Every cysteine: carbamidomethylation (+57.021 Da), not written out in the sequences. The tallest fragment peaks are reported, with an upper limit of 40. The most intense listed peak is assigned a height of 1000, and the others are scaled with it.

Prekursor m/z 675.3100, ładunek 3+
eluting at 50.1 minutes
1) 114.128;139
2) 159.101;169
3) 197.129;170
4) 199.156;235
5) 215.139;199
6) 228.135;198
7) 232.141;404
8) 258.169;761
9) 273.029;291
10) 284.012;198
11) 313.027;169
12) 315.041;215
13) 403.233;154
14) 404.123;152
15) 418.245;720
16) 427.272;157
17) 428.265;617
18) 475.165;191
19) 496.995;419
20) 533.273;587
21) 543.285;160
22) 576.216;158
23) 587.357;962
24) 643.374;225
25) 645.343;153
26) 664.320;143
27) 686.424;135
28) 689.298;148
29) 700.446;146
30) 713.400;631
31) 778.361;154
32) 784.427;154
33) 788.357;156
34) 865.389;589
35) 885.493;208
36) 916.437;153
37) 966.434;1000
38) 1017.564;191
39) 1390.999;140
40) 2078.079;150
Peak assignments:
m/z 232.141: y_2 +GR
m/z 418.245: y_4 +SV
m/z 533.273: y_5 +D
m/z 664.320: y_6 +M
m/z 778.361: y_7 +N
m/z 865.389: y_8 +S
m/z 966.434: y_9 +T
Possible peptides:
1. (+43.01)-CNDATLVQITSNMDSVGR: very likely, 90%
Mods: carbamylation on the N-terminus
Calculated monoisotopic mass: 2022.9099 Da
Mass error: -0.8 ppm
Explained intensity: 30%
Bonds covered: 7 of 17
Measured neutral mass: 2022.908 Da
Order not shown by the fragments: C1-I9, S15-V16, G17-R18

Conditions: Origin (species): Homo sapiens. The data were collected using HCD fragmentation.